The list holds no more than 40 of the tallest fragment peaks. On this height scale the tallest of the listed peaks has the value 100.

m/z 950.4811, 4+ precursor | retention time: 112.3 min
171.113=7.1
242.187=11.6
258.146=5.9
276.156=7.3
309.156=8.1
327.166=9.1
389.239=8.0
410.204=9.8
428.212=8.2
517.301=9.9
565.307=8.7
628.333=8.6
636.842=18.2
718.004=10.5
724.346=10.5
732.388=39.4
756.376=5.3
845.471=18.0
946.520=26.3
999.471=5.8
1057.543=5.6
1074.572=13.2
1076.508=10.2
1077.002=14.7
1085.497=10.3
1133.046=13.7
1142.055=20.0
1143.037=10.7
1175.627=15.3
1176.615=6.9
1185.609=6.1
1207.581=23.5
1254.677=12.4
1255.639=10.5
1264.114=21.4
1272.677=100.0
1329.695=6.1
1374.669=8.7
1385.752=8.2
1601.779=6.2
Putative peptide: VISH[+57.0215]AISEHVEDAGVHSGDATLMLPTQTISQGAIEK
Confidence: long shot
Lower-ranked matches: [+57.0215]-VISHAISEHVEDAGVHSGDATLMLPTQTISQGAIEK (long shot)
The peaks do not settle the modification site.
Measured neutral mass: 3797.895 Da
Marked peaks, assuming the first:
mz,ion
276.156,y2
389.239,y3
517.301,y5
732.388,y7
845.471,y8
946.520,y9
1074.572,y10
1175.627,y11
1272.677,y12
636.842,y12++
1385.752,y13
565.307,b5
1374.669,b12
1601.779,b15
999.471,b19++
1085.497,b21++
1142.055,b22++
1207.581,b23++
1264.114,b24++
258.146,y2-H2O
628.333,y6-NH3
1057.543,y10-NH3
1254.677,y12-H2O
1255.639,y12-NH3
1076.508,b21-H2O++
1133.046,b22-H2O++
309.156,int. PTQ-H2O
327.166,int. PTQ
428.212,int. PTQT
1077.002,b21-H2O++ 13C

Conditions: Organism of origin: Rattus norvegicus. Sample details: strain: Sprague-Dawley; material: liver; treatment: none (standard diet alone); dose: 0 mg/kg body weight; medium: standard diet; time: 12 weeks. enzyme=trypsin. Instrument used: Q Exactive. Fragmentation used: HCD.